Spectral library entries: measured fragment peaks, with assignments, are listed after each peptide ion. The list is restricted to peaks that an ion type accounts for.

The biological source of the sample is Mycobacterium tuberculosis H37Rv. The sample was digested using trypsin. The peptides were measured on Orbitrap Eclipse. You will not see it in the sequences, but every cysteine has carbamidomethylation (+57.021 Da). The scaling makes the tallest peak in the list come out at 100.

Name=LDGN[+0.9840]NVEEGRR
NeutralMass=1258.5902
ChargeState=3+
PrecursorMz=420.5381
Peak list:
mass = 112.087, i = 3, assignment = Imm-R-17
mass = 145.061, i = 2, assignment = DG-28 internal
mass = 158.092, i = 4, assignment = y1-17
mass = 173.056, i = 5, assignment = DG internal
mass = 175.119, i = 39, assignment = y1
mass = 194.625, i = 3, assignment = y3^2+
mass = 201.124, i = 14, assignment = a2
mass = 202.082, i = 4, assignment = N[+0.9840]N-28 internal
mass = 229.120, i = 6, assignment = b2
mass = 230.078, i = 5, assignment = N[+0.9840]N internal
mass = 259.147, i = 11, assignment = y4^2+
mass = 287.099, i = 7, assignment = GN[+0.9840]N internal
mass = 314.662, i = 3, assignment = y5-18^2+
mass = 323.667, i = 2, assignment = y5^2+
mass = 371.217, i = 8, assignment = y3-17
mass = 373.202, i = 8, assignment = y6^2+
mass = 388.243, i = 5, assignment = y3
mass = 402.126, i = 3, assignment = DGN[+0.9840]N internal
mass = 430.224, i = 100, assignment = y7^2+
mass = 479.228, i = 7, assignment = y8-17^2+
mass = 487.740, i = 19, assignment = y8^2+
mass = 500.260, i = 12, assignment = y4-17
mass = 507.246, i = 4, assignment = y9-18^2+
mass = 507.738, i = 9, assignment = y9-17^2+
mass = 516.249, i = 73, assignment = y9^2+
mass = 564.758, i = 10, assignment = y10-18^2+
mass = 573.763, i = 39, assignment = y10^2+
mass = 628.319, i = 5, assignment = y5-18
mass = 629.304, i = 19, assignment = y5-17
mass = 646.329, i = 7, assignment = y5
mass = 728.371, i = 12, assignment = y6-17
mass = 745.401, i = 3, assignment = y6
mass = 842.410, i = 4, assignment = y7-17
Conf.: 99%

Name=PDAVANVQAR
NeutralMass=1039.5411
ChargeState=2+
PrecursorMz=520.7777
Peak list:
mass = 112.086, i = 3, assignment = Imm-R-17
mass = 175.118, i = 27, assignment = y1
mass = 185.091, i = 20, assignment = a2
mass = 213.086, i = 47, assignment = b2
mass = 284.123, i = 56, assignment = b3
mass = 355.196, i = 18, assignment = a4
mass = 374.213, i = 14, assignment = y3
mass = 383.192, i = 8, assignment = b4
mass = 473.284, i = 8, assignment = y4
mass = 587.326, i = 29, assignment = y5
mass = 658.361, i = 100, assignment = y6
mass = 757.428, i = 34, assignment = y7
mass = 828.465, i = 53, assignment = y8
mass = 943.490, i = 69, assignment = y9
Conf.: 99%

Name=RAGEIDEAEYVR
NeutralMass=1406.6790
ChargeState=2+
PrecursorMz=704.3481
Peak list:
mass = 112.086, i = 4, assignment = Imm-R-17
mass = 136.075, i = 18, assignment = Imm-Y
mass = 157.108, i = 4, assignment = y1-18
mass = 175.118, i = 39, assignment = y1
mass = 257.161, i = 9, assignment = y2-17
mass = 258.108, i = 5, assignment = AGE internal
mass = 414.208, i = 7, assignment = b4
mass = 437.252, i = 18, assignment = y3
mass = 637.330, i = 10, assignment = y5
mass = 642.319, i = 36, assignment = b6
mass = 695.343, i = 6, assignment = precursor-18^2+
mass = 695.834, i = 100, assignment = precursor-17^2+
mass = 766.369, i = 38, assignment = y6
mass = 771.364, i = 7, assignment = b7
mass = 842.397, i = 10, assignment = b8
mass = 881.396, i = 5, assignment = y7
mass = 954.419, i = 6, assignment = b9-17
mass = 971.438, i = 44, assignment = b9
mass = 994.480, i = 10, assignment = y8
mass = 1134.496, i = 16, assignment = b10
mass = 1180.547, i = 6, assignment = y10
mass = 1205.568, i = 14, assignment = a11
mass = 1233.564, i = 12, assignment = b11
mass = 1251.593, i = 13, assignment = y11
Conf.: 99%